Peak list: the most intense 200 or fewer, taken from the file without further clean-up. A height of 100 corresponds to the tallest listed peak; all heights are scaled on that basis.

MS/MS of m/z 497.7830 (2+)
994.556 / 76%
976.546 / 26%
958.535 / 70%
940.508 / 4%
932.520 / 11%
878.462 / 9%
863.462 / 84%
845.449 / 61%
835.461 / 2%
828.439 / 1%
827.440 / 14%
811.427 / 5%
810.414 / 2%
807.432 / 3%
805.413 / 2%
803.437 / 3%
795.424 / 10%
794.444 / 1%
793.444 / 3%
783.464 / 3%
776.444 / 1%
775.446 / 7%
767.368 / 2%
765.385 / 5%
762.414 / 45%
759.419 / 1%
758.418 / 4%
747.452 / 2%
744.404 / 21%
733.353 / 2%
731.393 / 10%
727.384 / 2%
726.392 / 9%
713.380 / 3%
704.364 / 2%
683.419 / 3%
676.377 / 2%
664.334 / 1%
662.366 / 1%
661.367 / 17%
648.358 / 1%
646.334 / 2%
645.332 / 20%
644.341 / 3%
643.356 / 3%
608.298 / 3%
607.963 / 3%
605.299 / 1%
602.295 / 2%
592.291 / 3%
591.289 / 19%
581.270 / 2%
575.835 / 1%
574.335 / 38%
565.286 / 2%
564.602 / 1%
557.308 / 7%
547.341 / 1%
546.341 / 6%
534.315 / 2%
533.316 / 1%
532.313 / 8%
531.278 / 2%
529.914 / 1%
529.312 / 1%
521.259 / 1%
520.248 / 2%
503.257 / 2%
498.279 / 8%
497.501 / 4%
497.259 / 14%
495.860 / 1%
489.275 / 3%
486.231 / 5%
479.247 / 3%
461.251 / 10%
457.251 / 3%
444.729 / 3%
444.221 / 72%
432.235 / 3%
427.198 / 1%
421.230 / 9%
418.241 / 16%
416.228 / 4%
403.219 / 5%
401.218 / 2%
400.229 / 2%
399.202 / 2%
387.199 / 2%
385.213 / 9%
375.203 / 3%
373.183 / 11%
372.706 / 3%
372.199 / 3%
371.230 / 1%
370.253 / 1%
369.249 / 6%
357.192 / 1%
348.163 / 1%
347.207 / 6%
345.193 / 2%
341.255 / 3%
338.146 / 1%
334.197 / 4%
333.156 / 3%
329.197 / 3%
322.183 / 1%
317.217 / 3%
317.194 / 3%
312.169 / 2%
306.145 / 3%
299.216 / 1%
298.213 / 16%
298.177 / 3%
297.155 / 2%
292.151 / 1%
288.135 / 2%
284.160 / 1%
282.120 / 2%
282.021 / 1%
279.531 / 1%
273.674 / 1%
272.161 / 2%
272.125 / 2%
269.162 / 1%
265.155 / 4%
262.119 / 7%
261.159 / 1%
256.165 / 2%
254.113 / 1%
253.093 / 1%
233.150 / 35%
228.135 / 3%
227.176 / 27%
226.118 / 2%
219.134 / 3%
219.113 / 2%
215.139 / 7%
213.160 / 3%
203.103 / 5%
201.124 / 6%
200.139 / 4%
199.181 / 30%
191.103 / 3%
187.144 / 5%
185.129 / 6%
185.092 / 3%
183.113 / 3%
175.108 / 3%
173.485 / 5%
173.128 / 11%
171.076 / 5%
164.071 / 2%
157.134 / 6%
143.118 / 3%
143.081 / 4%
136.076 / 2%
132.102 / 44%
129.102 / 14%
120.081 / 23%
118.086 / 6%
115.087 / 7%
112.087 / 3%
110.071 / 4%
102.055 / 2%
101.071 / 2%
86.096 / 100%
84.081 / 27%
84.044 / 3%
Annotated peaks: [(84.081, "immonium K-NH3"), (86.096, "immonium L/I"), (120.081, "immonium F"), (132.102, "y1"), (173.128, "int IS-CO"), (175.108, "int TT-CO"), (183.113, "b2-NH3"), (185.092, "int TT-H2O"), (200.139, "b2"), (201.124, "int IS"), (203.103, "int TT"), (215.139, "y2-H2O"), (219.113, "int AF"), (228.135, "int NI"), (233.150, "y2"), (262.119, "int FN"), (322.183, "b6-H2O²⁺"), (329.197, "b3-H2O"), (333.156, "int AFN"), (334.197, "y3"), (347.207, "b3"), (372.706, "b7-H2O²⁺"), (375.203, "int FNI"), (403.219, "y4-H2O"), (421.230, "y4"), (432.235, "b8²⁺"), (444.221, "b4-NH3"), (461.251, "b4"), (534.315, "y5"), (546.341, "a5"), (547.341, "a5 M+1"), (557.308, "b5-NH3"), (574.335, "b5"), (643.356, "b6-H2O"), (644.341, "b6-NH3"), (648.358, "y6"), (661.367, "b6"), (662.366, "b6 M+1"), (744.404, "b7-H2O"), (762.414, "b7"), (795.424, "y7"), (845.449, "b8-H2O"), (863.462, "b8"), (994.556, "precursor")]
Best hit: KAFNISTTL (confidence 99%)
Modifications: none
Calculated mass: 993.5495 Da
Error: +2.0 ppm
Matched intensity: 56%
Species: Homo sapiens
Measured neutral mass: 993.551 Da
Stretches of unproven order: K1-A2

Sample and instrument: The analysed material came from Homo sapiens. Sample conditions: run type: fraction series; strain: SK-N-MC expressing HLA-A*02:01; material: cells; health: Ewing sarcoma; treatment: untreated; extract: HLA class I peptides (bb7.2 immunoprecipitation); fraction: 2. These peptides were analyzed without prior protease digestion. Run on Orbitrap Fusion.